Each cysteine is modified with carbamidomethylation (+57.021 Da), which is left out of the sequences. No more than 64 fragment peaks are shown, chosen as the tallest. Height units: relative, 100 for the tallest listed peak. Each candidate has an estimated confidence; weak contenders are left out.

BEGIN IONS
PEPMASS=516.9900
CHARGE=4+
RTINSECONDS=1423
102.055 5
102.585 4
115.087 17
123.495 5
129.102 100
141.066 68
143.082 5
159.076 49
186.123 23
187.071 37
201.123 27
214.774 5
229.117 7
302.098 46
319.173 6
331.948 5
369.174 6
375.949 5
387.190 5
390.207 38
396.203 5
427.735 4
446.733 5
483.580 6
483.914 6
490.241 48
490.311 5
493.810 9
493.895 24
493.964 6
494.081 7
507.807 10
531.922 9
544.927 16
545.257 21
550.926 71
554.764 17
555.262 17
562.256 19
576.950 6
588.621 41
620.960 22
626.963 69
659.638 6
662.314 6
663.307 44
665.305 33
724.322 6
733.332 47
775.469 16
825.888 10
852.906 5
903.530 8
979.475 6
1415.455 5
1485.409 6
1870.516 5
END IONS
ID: ADDLGKGGNEESTKTGN[Deamidated]AGSR, probability 0.99
Chemical formula: C80H133N27O37; Calculated mass: 2063.9356 Da; Mass error: -2.3 ppm; Intensity explained: 61%; Bonds covered: 13 of 20; Protein match: Superoxide dismutase [Cu-Zn] (SOD1, P00441); Protein positions: 124-144; Taxon: Homo sapiens; Precursor neutral mass: 2063.931 Da
Peak assignments: [(102.055, "imm(E)"), (159.076, "a2"), (186.123, "internal-GK"), (187.071, "b2"), (201.123, "internal-DL-CO"), (229.117, "internal-DL"), (302.098, "b3"), (319.173, "y3"), (390.207, "y4"), (396.203, "y8^2+"), (490.241, "y10^2+"), (531.922, "y16^3+"), (550.926, "y17^3+"), (554.764, "y11^2+"), (555.262, "y11^2+ M+1"), (562.256, "y6"), (588.621, "y18^3+"), (626.963, "y19^3+"), (663.307, "y7"), (665.305, "y20^3+"), (724.322, "y15-H2O^2+"), (733.332, "y15^2+"), (825.888, "y17^2+"), (979.475, "y10")]

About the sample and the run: Species of origin: Homo sapiens. Conditions of this sample: clinical group: acute myeloid leukemia; method: Q Exactive LC-MS/MS. The protease used was trypsin. Peptides were fragmented with HCD.